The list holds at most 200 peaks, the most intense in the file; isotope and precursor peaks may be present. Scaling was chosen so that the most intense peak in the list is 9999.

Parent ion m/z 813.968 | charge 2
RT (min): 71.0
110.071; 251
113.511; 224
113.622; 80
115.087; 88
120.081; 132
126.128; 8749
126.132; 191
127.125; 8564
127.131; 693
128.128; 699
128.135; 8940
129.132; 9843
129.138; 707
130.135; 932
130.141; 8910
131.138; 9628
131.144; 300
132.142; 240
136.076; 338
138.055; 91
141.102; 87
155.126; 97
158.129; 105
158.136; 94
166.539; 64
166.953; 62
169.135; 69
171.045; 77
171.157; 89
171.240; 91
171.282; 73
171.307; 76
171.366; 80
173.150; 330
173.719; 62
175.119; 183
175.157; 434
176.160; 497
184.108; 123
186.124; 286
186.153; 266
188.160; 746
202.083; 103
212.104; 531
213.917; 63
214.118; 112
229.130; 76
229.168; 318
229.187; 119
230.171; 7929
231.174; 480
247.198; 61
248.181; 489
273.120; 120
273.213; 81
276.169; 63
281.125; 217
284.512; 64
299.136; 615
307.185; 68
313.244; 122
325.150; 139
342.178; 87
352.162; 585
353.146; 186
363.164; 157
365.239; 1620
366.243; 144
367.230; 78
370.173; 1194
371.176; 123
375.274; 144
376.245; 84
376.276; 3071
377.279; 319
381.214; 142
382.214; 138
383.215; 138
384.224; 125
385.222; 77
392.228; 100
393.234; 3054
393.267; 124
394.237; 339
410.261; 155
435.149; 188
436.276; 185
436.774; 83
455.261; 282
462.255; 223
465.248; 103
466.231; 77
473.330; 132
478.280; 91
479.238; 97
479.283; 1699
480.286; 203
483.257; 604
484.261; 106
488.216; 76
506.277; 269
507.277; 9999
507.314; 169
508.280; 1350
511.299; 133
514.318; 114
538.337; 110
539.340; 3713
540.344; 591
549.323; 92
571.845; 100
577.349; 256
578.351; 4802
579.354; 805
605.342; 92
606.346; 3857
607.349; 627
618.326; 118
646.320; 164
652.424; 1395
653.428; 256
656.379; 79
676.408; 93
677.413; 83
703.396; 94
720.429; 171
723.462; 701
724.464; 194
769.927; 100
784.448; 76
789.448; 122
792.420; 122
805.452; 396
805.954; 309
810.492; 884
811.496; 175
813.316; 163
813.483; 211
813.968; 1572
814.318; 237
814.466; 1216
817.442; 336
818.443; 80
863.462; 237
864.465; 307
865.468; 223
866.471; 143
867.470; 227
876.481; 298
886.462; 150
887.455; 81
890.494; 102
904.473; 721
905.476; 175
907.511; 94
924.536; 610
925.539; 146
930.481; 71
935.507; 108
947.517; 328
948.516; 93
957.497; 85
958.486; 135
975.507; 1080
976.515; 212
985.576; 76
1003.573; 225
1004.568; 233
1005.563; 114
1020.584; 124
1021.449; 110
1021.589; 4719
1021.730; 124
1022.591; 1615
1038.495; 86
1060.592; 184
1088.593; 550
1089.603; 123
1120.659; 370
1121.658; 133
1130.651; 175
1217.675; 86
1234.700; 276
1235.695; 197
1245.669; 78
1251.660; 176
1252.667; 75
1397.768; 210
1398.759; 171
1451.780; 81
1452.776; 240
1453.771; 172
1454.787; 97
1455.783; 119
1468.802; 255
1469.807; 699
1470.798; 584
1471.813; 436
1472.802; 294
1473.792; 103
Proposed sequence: (tmt)-YNVPNSAIYK(tmt) 0.99
PTMs: a TMT 6/10/11-plex tag on the N-terminus and a TMT 6/10/11-plex tag on K10; Elemental formula: C70[13C]8H121N15[15N]2O20; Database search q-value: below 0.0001; Protein's organism: Homo sapiens; Neutral mass: 1625.921 Da; Order not fixed by the main ion series: none
Annotation: 376.276 y1 +K(tmt), 539.340 y2 +Y, 652.424 y3 +I, 723.462 y4 +A, 810.492 y5 +S, 924.536 y6 +N, 1021.589 y7 +P, 511.299 y7^2, 1120.659 y8 +V, 1234.700 y9 +N, 393.234 b1 +(tmt)-Y, 507.277 b2 +N, 606.346 b3 +V, 703.396 b4 +P, 817.442 b5 +N, 904.473 b6 +S, 975.507 b7 +A, 1088.593 b8 +I, 1251.660 b9 +Y, 907.511 y6-NH3, 1003.573 y7-H2O, 1004.568 y7-NH3, 1217.675 y9-NH3, 886.462 b6-H2O, 957.497 b7-H2O, 958.486 b7-NH3, 365.239 a1, 479.283 a2, 578.351 a3, 789.448 a5, 876.481 a6, 947.517 a7, 805.452 precursor-NH3^2, 813.968 precursor^2, 184.108 PN-CO internal, 186.124 NV-CO internal, 202.083 NS internal, 212.104 PN internal, 214.118 NV internal, 273.120 NSA internal, 281.125 PNS-H2O internal, 299.136 PNS internal, 370.173 PNSA internal, 483.257 PNSAI internal, 646.320 PNSAIY internal, 136.076 Imm-Y, 230.171 cleaved tag, 126.128 tag reporter, 126.132 tag reporter, 127.125 tag reporter, 127.131 tag reporter, 128.128 tag reporter, 128.135 tag reporter, 129.132 tag reporter, 129.138 tag reporter, 130.135 tag reporter, 130.141 tag reporter, 131.138 tag reporter, 131.144 tag reporter, 132.142 tag reporter isotope, 231.174 cleaved tag isotope, 366.243 a1 isotope, 371.176 PNSA internal isotope, 377.279 y1 isotope, 394.237 b1 isotope, 480.286 a2 isotope, 484.261 PNSAI internal isotope, 508.280 b2 isotope, 540.344 y2 isotope, 579.354 a3 isotope, 607.349 b3 isotope, 653.428 y3 isotope, 724.464 y4 isotope, 805.954 precursor-NH3^2 isotope, 811.496 y5 isotope, 814.466 precursor^2 isotope, 818.443 b5 isotope, 905.476 b6 isotope, 925.539 y6 isotope, 948.516 a7 isotope, 976.515 b7 isotope, 1005.563 y7-NH3 isotope, 1022.591 y7 isotope, 1089.603 b8 isotope, 1121.658 y8 isotope, 1235.695 y9 isotope, 1252.667 b9 isotope

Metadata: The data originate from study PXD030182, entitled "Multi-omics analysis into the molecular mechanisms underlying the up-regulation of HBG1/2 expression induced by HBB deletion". The biological material was derived from Homo sapiens. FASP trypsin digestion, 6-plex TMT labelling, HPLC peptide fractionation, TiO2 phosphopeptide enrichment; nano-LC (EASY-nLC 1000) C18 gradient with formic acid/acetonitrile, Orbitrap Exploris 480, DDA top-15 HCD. Enzyme used for proteolysis: trypsin. Which fragmentation method? HCD.